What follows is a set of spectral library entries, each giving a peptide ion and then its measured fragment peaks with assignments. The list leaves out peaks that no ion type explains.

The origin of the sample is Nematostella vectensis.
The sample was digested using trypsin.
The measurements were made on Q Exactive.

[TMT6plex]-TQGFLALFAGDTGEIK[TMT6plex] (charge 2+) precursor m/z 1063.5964
230.169	100	tag ion
303.221	11	a1
331.216	30	b1
376.274	63	y1
431.281	6	a2
459.275	24	b2
489.357	37	y2
516.295	20	b3
618.399	6	y3
635.368	24	a4
663.362	48	b4
675.419	14	y4
847.483	53	b6
891.495	5	y6
932.570	5	a7
948.514	23	y7
960.567	31	b7
1019.551	20	y8
1107.635	16	b8
1166.621	23	y9
1178.672	8	b9
1279.703	11	y10
1350.729	21	b11
1463.823	6	y12
1637.833	5	b14
How sure: 0.99

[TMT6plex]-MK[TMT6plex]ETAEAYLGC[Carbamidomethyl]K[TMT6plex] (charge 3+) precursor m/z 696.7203
136.075	21	imm(Y)
230.169	100	tag ion
376.274	34	y1
536.306	10	y2
593.326	64	y3
706.409	29	y4
847.509	15	b3
869.472	15	y5
940.510	11	y6
948.558	15	b4
1019.593	19	b5
1120.642	16	a6
1148.635	76	b6
1191.680	11	a7
1219.672	72	b7
1354.741	17	a8
1382.735	47	b8
1495.817	16	b9
How sure: 0.99

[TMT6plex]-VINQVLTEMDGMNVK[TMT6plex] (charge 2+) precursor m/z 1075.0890
230.169	100	tag ion
243.108	5	NQ internal
301.242	39	a1
329.237	72	b1
342.175	3	NQV internal
356.191	4	INQ internal
376.274	49	y1
414.326	6	a2
442.320	32	b2
475.342	15	y2
528.368	3	a3
556.363	21	b3
589.384	16	y3
656.426	12	a4
684.421	39	b4
720.423	4	y4
755.493	7	a5
777.445	38	y5
783.488	28	b5
892.471	7	y6
896.572	15	b6
997.620	5	b7
1023.511	8	y7
1108.651	3	b8-18
1126.661	5	b8
1152.554	5	y8
1253.601	9	y9
1366.684	8	y10
1372.729	5	b10
1465.754	3	y11
How sure: 0.99

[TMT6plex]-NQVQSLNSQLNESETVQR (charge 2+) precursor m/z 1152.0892
175.118	46	y1
230.169	74	tag ion
286.149	18	y2-17
303.176	12	y2
316.217	13	a1
344.211	60	b1
402.244	9	y3
444.275	29	a2
472.269	100	b2
503.291	28	y4
543.342	25	a3
571.337	61	b3
671.404	9	a4
699.395	52	b4
719.364	31	y6
786.426	30	b5
899.510	18	b6
962.449	14	y8
1013.553	18	b7
1075.531	13	y9
1100.587	10	b8
1143.581	43	prec-17^2
1203.590	8	y10
1228.641	10	b9
1290.621	13	y11
1341.722	9	b10
1404.662	19	y12
1517.740	10	y13
1604.778	18	y14
1715.814	11	y15-17
1732.834	12	y15
2129.040	9	b17
How sure: 0.99